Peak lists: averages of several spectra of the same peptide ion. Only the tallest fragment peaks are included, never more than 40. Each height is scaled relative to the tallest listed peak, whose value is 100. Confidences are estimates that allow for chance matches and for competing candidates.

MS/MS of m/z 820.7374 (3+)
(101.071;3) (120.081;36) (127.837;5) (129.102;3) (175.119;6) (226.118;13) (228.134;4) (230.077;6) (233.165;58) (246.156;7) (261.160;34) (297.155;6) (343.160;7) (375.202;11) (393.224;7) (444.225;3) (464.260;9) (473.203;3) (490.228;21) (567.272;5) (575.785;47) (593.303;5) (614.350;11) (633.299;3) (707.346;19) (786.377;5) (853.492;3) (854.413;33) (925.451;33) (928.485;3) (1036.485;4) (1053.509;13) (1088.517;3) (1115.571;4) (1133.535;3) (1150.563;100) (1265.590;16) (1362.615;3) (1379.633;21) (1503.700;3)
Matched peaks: 614.35 = y6, 928.49 = y8, 1088.52 = y9, 129.10 = y1-H2O, 101.07 = Q immonium, 120.08 = F immonium
Peptide matches: {"GTRPLTLN(deam)FDQQC(cam)WQPADAIK": "low"}

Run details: Organism(s): Escherichia coli. Fragmentation method: HCD.